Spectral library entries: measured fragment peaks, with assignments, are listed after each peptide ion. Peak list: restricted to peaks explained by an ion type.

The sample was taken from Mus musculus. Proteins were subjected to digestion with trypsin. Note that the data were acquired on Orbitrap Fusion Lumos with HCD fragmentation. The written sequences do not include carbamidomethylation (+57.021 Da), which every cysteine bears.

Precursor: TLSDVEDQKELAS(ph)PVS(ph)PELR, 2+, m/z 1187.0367
175.118 30 y1
187.144 26 a2
288.202 24 y2
302.132 10 int SDV
399.185 15 b4-18
417.195 18 b4
514.298 91 y4
516.262 10 b5
583.319 28 y5-98
760.337 10 b7
779.440 100 y7-98
877.424 15 y7
946.438 18 y8-98
1017.471 15 y9-98
1127.520 13 b10-18
1138.038 41 parent-98^2
1145.526 29 b10
1241.576 12 b11-17
1259.609 10 y11-98
1398.678 16 b13-98
Reliability: 0.99

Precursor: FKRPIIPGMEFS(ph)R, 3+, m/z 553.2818
155.081 16 int PG
175.118 7 y1
378.249 14 b6^2
391.209 16 y3-98
403.187 92 y7-98^2
432.274 10 b3
520.252 23 y4-98
642.410 30 b5
651.294 27 y5-98
708.314 65 y6-98
727.500 48 a6
749.280 7 y5
755.491 52 b6
805.366 100 y7-98
903.341 9 y7
Reliability: 0.99

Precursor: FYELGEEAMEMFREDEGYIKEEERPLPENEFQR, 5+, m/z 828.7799
175.119 9 y1
187.071 24 int GE
265.118 9 int YE-28
283.144 100 a2
293.113 13 int YE
311.139 39 b2
316.115 11 int GEE
440.182 23 b3
707.860 11 y11^2
708.359 14 y11^2 13C
836.899 19 y13^2
837.404 22 y13^2 13C
900.947 23 y14^2
901.451 28 y14^2 13C
919.432 12 y7
957.494 9 y15^2
981.131 16 y23^3
1024.148 20 y24^3
1024.480 42 y24^3 13C
1067.532 10 y17^2
1067.826 15 y25^3
1068.159 45 y25^3 13C
1091.508 24 y26^3
1091.843 54 y26^3 13C
1134.528 19 y27^3
1134.855 48 y27^3 13C
1196.537 19 y29^3
1196.875 67 y29^3 13C
Reliability: 0.99

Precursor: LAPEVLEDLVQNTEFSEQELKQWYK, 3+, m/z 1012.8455
157.133 14 a2
185.128 11 b2
310.177 25 y2
326.172 100 int PEV
358.163 40 int LED
439.257 23 int PEVL
457.233 19 int VLED
496.257 25 y3
568.299 21 int PEVLE
607.298 13 y4-17
624.317 24 y4
683.329 37 int PEVLED
752.414 28 b7
849.449 26 b8-18
865.501 20 y6
915.444 12 y14^2
970.968 19 y15-17^2
979.479 19 y15^2
994.538 18 y7
1143.071 14 y18^2
1207.583 14 y19^2
1251.649 12 y9
1264.136 20 y20^2
1338.685 30 y10
1485.754 30 y11
1614.798 18 y12
1829.888 12 y14
Reliability: 0.99